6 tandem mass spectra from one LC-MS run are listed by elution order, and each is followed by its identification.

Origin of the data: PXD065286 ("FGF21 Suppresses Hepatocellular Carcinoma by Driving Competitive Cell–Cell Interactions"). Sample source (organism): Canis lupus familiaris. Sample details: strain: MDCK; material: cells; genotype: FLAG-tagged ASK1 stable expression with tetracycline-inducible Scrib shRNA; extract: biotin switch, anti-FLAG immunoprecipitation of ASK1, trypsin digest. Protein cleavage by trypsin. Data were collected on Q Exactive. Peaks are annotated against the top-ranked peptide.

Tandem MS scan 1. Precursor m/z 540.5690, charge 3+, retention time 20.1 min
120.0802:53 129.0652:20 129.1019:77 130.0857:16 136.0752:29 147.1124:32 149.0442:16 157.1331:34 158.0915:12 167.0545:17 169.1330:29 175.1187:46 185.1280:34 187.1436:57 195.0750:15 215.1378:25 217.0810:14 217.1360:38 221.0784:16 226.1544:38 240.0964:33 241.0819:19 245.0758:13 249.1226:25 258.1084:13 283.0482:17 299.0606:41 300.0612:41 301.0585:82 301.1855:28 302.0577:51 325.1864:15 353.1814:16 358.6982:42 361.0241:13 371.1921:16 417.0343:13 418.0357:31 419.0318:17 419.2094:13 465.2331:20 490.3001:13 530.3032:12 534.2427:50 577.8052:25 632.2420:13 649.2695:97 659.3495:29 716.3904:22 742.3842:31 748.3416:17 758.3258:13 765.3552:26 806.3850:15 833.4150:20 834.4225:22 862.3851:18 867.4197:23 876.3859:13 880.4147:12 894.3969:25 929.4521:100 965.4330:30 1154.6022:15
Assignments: {"175.1187": "y1+", "534.2427": "y4+", "649.2695": "y5+", "748.3416": "y6+", "862.3851": "y7+", "185.1280": "b2+", "371.1921": "b4+", "758.3258": "b7+", "158.0915": "y1-NH3+", "632.2420": "y5-NH3+", "353.1814": "b4-H2O+", "157.1331": "a2+", "258.1084": "AAD internal"}
Top candidate: LAADEEENVDNNMR (confident)
Mass error: -2.6 ppm
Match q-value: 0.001

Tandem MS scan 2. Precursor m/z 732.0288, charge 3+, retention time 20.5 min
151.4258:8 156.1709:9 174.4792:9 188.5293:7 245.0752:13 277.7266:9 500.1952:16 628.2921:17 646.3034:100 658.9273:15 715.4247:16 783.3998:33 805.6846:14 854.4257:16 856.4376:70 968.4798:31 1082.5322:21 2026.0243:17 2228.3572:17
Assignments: {"646.3034": "y6+", "856.4376": "y8+", "783.3998": "b7+", "854.4257": "b8+", "968.4798": "b9+", "1082.5322": "b10+", "628.2921": "y6-H2O+", "500.1952": "PGSEE internal"}
Top candidate: AREPLSEANNQQPLPGSEEK (fairly confident)
Mass error: -0.7 ppm
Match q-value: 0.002

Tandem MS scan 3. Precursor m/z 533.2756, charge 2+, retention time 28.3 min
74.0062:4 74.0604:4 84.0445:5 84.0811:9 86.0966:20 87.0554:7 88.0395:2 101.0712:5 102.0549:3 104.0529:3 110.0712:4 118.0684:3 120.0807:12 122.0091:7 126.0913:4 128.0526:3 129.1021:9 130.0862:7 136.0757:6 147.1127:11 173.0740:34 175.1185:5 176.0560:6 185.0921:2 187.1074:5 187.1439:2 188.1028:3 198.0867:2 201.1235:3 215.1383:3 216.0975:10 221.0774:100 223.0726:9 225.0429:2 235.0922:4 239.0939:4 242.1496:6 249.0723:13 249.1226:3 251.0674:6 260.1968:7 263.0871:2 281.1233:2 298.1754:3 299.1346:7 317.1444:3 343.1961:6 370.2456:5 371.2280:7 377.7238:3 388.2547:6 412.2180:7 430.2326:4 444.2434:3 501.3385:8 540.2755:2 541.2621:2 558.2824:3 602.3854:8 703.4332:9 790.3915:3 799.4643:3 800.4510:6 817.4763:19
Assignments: {"147.1127": "y1+", "260.1968": "y2+", "388.2547": "y3+", "501.3385": "y4+", "602.3854": "y5+", "703.4332": "y6+", "817.4763": "y7+", "249.0723": "b2+", "129.1021": "y1-H2O+", "130.0862": "y1-NH3+", "370.2456": "y3-H2O+", "371.2280": "y3-NH3+", "799.4643": "y7-H2O+", "800.4510": "y7-NH3+", "122.0091": "a1+", "221.0774": "a2+", "187.1439": "TL-CO internal", "188.1028": "NT-CO internal", "198.0867": "NT-H2O internal", "215.1383": "TL internal", "216.0975": "NT internal", "242.1496": "LQ internal", "299.1346": "NTT-H2O internal", "317.1444": "NTT internal", "343.1961": "TLQ internal", "444.2434": "TTLQ internal", "74.0604": "immonium T", "84.0445": "immonium Q-NH3", "84.0811": "immonium K-NH3", "86.0966": "immonium L/I", "87.0554": "immonium N", "101.0712": "immonium Q"}
Top candidate: C[+45.9877]VNTTLQIK (fairly confident)

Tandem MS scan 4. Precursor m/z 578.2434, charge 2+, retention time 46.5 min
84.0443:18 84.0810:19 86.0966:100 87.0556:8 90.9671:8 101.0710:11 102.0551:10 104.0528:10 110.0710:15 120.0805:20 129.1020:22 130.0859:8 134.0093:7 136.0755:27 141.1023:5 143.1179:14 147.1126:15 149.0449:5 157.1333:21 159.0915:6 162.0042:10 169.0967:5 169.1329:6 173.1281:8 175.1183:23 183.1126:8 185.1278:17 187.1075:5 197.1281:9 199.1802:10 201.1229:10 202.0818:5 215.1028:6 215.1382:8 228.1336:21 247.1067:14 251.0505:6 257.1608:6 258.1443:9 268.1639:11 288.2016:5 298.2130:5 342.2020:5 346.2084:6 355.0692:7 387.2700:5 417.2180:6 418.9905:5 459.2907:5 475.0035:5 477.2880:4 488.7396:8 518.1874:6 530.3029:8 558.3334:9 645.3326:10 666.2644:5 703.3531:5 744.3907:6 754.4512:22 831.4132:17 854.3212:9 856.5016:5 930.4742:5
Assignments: {"175.1183": "y1+", "666.2644": "y5+", "854.3212": "y7+", "143.1179": "a2+", "84.0443": "immonium E-H2O", "86.0966": "immonium L/I", "87.0556": "immonium N", "102.0551": "immonium E", "104.0528": "immonium M"}
Top candidate: GLMGMC[+45.9877]VNER (fairly confident)

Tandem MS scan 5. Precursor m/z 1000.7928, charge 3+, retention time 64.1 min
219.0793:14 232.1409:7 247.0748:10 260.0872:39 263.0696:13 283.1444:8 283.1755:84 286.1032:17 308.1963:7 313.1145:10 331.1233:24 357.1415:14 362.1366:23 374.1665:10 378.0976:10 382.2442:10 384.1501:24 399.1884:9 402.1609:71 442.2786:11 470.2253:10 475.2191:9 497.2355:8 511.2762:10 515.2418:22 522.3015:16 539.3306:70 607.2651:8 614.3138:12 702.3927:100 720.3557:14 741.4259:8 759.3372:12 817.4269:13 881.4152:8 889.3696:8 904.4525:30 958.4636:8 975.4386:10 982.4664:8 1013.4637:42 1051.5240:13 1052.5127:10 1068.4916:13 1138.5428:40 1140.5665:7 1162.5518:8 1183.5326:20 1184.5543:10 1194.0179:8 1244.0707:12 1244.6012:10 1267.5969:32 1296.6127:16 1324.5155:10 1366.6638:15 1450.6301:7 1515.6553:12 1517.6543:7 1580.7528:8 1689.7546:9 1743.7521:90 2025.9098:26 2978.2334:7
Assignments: {"232.1409": "y2+", "442.2786": "y4+", "539.3306": "y5+", "702.3927": "y6+", "817.4269": "y7+", "904.4525": "y8+", "1051.5240": "y9+", "1138.5428": "y10+", "1267.5969": "y11+", "1366.6638": "y12+", "1515.6553": "y13+", "1743.7521": "y15+", "2025.9098": "y18+", "1013.4637": "y18++", "1194.0179": "y21++", "260.0872": "b3+", "331.1233": "b4+", "402.1609": "b5+", "515.2418": "b6+", "614.3138": "b7+", "975.4386": "b10+", "522.3015": "y5-NH3+", "313.1145": "b4-H2O+", "384.1501": "b5-H2O+", "497.2355": "b6-H2O+", "374.1665": "a5+", "263.0696": "DM[+15.9949] internal", "283.1755": "PGK internal", "308.1963": "PPL internal", "362.1366": "VDM[+15.9949] internal", "378.0976": "PMC[+45.9877] internal", "382.2442": "VPGK internal", "475.2191": "IVDM[+15.9949] internal"}
Top candidate: SGDAAIVDM[+15.9949]VPGKPMC[+45.9877]VESFSDYPPLGR (fairly confident)

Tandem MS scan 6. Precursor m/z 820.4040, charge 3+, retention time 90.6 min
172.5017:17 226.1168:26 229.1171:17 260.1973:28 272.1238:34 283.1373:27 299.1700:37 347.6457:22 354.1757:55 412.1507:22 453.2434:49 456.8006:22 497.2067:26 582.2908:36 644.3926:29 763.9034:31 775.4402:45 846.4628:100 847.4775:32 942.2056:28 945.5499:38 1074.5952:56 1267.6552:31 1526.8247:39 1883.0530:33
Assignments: {"260.1973": "y2+", "644.3926": "y6+", "775.4402": "y7+", "846.4628": "y8+", "945.5499": "y9+", "1074.5952": "y10+", "1526.8247": "y16+", "763.9034": "y16++", "299.1700": "b3+", "226.1168": "PGA internal", "229.1171": "ID internal", "272.1238": "AEA internal", "354.1757": "PGAGA internal", "453.2434": "PGAGAV internal"}
Top candidate: NAIDDGC[+45.9877]VVPGAGAVEVAMAEALIK (fairly confident)